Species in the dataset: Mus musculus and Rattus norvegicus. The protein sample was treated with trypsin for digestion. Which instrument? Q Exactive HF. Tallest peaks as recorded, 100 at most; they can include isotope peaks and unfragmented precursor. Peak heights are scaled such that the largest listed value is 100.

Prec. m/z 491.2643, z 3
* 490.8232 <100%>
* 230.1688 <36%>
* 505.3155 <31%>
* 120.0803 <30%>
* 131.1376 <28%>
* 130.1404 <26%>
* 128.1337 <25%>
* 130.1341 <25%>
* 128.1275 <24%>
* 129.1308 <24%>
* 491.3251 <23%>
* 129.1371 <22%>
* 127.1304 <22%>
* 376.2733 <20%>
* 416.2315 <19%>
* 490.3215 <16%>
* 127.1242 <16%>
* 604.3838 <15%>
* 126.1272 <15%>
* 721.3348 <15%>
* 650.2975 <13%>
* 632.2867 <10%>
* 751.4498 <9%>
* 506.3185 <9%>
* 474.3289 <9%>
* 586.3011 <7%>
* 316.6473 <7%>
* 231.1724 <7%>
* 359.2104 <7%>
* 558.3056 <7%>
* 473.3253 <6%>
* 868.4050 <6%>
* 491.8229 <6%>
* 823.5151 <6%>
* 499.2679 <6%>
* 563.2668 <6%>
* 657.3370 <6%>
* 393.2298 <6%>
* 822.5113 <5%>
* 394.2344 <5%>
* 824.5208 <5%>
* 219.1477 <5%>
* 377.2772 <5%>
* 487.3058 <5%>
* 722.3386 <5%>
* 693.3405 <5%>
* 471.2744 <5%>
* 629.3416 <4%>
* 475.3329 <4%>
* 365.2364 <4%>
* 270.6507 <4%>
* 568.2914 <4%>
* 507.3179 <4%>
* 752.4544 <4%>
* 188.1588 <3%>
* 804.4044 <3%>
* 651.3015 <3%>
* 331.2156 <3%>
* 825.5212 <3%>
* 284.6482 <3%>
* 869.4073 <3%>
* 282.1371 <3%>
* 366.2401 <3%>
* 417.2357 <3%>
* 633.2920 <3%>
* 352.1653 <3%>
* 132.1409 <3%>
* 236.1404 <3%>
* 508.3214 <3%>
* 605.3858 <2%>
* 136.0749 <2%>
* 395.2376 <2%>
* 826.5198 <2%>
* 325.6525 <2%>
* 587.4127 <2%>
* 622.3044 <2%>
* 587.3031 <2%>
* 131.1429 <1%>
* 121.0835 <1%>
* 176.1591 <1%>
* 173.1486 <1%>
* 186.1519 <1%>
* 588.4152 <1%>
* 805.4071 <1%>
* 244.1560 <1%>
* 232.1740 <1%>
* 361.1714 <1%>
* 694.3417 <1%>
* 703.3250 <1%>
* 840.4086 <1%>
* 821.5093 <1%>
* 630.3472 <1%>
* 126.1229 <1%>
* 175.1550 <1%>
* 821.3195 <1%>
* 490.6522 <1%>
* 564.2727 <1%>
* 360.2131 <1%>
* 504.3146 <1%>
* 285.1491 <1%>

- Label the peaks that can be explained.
    376.2733 y1
  505.3155 y2
  604.3838 y3
  751.4498 y4
  359.2104 b1
  416.2315 b2
  563.2668 b3
  650.2975 b4
  721.3348 b5
  868.4050 b6
  487.3058 y2-H2O
  244.1560 y2-H2O++
  499.2679 b3-CH4SO
  586.3011 b4-CH4SO
  632.2867 b4-H2O
  657.3370 b5-CH4SO
  703.3250 b5-H2O
  804.4044 b6-CH4SO
  331.2156 a1
  622.3044 a4
  693.3405 a5
  840.4086 a6
  120.0803 immonium F
  230.1688 tag ion
  126.1229 reporter
  126.1272 reporter
  127.1242 reporter
  127.1304 reporter
  128.1275 reporter
  128.1337 reporter
  129.1308 reporter
  129.1371 reporter
  130.1341 reporter
  130.1404 reporter
  131.1376 reporter
  131.1429 reporter
  121.0835 immonium F 13C
  132.1409 reporter 13C
  231.1724 tag ion 13C
  232.1740 tag ion 13C2
  360.2131 b1 13C
  377.2772 y1 13C
  417.2357 b2 13C
  506.3185 y2 13C
  507.3179 y2 13C2
  508.3214 y2 13C3
  564.2727 b3 13C
  587.3031 b4-CH4SO 13C
  605.3858 y3 13C
  633.2920 b4-H2O 13C
  651.3015 b4 13C
  694.3417 a5 13C
  722.3386 b5 13C
  752.4544 y4 13C
  805.4071 b6-CH4SO 13C
  869.4073 b6 13C

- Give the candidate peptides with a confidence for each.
  (+229.16)-EGM(+15.99)SAFVEK(+229.16)
Conf.: confident, 99%